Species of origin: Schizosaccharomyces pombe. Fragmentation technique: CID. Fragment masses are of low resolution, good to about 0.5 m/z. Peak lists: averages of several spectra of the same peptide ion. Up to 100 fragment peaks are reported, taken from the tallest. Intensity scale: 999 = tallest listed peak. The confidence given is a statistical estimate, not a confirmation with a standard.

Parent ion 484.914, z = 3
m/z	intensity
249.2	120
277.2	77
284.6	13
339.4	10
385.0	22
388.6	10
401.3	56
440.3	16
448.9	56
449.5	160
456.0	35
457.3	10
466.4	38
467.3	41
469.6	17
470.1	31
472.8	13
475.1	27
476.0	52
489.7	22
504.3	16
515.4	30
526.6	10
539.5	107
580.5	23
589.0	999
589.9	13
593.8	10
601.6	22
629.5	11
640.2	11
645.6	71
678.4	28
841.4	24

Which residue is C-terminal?
It is arginine (R).

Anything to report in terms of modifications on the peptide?
Nope.

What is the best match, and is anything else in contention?
1) YLVVHYYNPER (99%)

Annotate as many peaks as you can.
401.3  y3
515.4  y4
678.4  y5
841.4  y6
489.7  y7++
539.5  y8++
589.0  y9++
645.6  y10++
277.2  b2
249.2  a2

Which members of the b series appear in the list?
b2.